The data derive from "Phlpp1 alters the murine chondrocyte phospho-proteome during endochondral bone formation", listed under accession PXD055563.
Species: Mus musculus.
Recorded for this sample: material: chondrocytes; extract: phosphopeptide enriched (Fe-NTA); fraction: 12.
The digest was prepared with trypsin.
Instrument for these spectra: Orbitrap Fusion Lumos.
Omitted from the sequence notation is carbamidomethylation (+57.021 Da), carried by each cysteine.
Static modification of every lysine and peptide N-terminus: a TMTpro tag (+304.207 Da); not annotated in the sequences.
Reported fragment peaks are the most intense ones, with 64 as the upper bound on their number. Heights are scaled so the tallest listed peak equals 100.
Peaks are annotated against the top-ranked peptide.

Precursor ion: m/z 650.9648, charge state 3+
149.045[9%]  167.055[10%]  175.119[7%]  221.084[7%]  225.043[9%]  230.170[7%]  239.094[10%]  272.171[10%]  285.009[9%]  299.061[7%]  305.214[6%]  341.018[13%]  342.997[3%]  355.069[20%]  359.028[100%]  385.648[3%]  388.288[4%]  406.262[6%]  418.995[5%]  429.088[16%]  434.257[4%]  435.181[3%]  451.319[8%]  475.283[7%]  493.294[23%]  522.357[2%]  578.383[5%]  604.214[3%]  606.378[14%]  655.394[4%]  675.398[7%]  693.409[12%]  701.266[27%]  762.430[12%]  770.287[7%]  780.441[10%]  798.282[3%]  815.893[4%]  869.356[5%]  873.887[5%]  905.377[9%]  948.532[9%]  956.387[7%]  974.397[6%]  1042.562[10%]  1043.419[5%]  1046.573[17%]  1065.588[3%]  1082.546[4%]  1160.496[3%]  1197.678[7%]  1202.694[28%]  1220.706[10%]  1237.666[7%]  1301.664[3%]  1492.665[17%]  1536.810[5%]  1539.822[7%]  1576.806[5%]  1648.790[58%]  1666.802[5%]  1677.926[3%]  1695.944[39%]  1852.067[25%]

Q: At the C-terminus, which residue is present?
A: Serine, i.e. S.

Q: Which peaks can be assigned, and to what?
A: y8 = 905.377, b1 = 406.262, b2 = 493.294, b3 = 606.378, b4 = 693.409, b5 = 780.441, b13^2+ = 873.887, y9-H3PO4 = 974.397, y11-H3PO4 = 1160.496, b2-H2O = 475.283, b4-H2O = 675.398, b5-H2O = 762.430, b7-H3PO4 = 948.532, b13-H3PO4 = 1648.790, a3 = 578.383, internal PGRDCD = 701.266, tag ion = 305.214

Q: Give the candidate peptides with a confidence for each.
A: {"TSLSSVS[+79.9663]PGRDCDVS": "confident, 98%"}

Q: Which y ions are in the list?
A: y8.

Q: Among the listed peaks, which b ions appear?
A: b1, b2, b3, b4, b5 and b13.